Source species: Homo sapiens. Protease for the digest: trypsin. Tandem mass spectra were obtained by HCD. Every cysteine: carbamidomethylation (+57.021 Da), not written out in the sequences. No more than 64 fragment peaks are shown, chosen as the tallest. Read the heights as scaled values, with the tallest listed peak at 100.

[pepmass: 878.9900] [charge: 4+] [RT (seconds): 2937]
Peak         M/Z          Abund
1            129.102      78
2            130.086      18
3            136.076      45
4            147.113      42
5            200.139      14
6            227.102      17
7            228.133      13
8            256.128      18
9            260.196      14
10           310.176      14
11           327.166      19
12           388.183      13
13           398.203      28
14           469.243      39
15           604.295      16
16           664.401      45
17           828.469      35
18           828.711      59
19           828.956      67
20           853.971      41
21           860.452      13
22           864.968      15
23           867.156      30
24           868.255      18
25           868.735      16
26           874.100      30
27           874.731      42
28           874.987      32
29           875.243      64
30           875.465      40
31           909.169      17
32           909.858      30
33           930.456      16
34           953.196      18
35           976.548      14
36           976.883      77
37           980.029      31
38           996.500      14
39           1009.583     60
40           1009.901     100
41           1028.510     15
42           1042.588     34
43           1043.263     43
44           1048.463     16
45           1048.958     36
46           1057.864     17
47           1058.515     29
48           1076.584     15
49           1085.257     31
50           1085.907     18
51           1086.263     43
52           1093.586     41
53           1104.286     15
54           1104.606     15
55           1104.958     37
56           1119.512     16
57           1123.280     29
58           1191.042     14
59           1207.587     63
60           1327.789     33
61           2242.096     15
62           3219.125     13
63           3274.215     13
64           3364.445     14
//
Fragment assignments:
* 147.113 = y1
* 260.196 = y2
* 1327.789 = y12
* 664.401 = y12++
* 976.548 = y26+++
* 1009.583 = y27+++
* 1042.588 = y28+++
* 1104.286 = y30+++
* 828.469 = y30++++
* 388.183 = b4
* 1093.586 = b20++
* 1085.257 = b30+++
* 129.102 = y1-H2O
* 130.086 = y1-NH3
* 469.243 = b5-H2O
* 874.731 = precursor-NH3++++
* 874.987 = precursor-NH3++++ 13C
* 875.243 = precursor-NH3++++ 13C2
ID: TTGQVVAMKKIRLESEEEGVPSTAIREISLLK
Match confidence: 90%
Alternatives: n/a
Modifications: none; Elemental formula: C152H266N42O50S; Precursor error: +0.7 ppm; Backbone bonds with an ion: 7 of 31; Taxon: Homo sapiens; Observed mass: 3511.931 Da